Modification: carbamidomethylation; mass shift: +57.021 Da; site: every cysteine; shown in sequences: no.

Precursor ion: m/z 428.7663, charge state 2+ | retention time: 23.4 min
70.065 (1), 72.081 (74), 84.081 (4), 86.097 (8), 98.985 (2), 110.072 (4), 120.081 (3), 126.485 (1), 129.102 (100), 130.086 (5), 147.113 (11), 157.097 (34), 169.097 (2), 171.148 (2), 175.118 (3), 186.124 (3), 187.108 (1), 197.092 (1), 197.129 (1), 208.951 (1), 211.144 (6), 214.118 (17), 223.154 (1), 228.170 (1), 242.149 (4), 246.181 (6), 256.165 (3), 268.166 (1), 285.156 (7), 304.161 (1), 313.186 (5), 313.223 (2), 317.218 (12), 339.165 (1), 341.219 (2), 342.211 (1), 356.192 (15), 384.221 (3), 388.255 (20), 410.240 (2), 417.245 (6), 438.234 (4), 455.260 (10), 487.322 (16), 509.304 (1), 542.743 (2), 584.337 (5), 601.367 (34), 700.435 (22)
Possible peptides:
* GVVNVAAVK (firm)
Molecular formula: C38H69N11O11; Share of listed intensity explained: 86%; Cleavages seen: 7 of 8; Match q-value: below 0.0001; From protein: Vacuolar protein sorting/targeting protein 10 (SMACR_04327, A0A8S9A505); Taxon: Sordaria macrospora; Measured neutral mass: 855.518 Da; Order not shown by the fragments: G1-V2
Fragment assignments: y1+ = 147.113, y2+ = 246.181, y3+ = 317.218, y4+ = 388.255, y5+ = 487.322, y6+ = 601.367, y7+ = 700.435, b2+ = 157.097, b3+ = 256.165, y1-NH3+ = 130.086, y6-NH3+ = 584.337, y7-NH3++ = 342.211, a2+ = 129.102, a3+ = 228.170, int. VN-CO = 186.124, int. VN = 214.118, int. VAA = 242.149, int. NVA = 285.156, int. VVN = 313.186, int. VAAV = 341.219, int. NVAA = 356.192, int. VNVA = 384.221, immonium V = 72.081, immonium K-NH3 = 84.081

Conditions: The sample was sourced from Sordaria macrospora. The sample: strain: R19027 (wild type); genotype: wild type; genome: PRJNA391581; material: mycelium; time: 7 days; medium: BMM liquid medium; method: trypsin digestion, pH 8. Proteolytic enzyme: trypsin.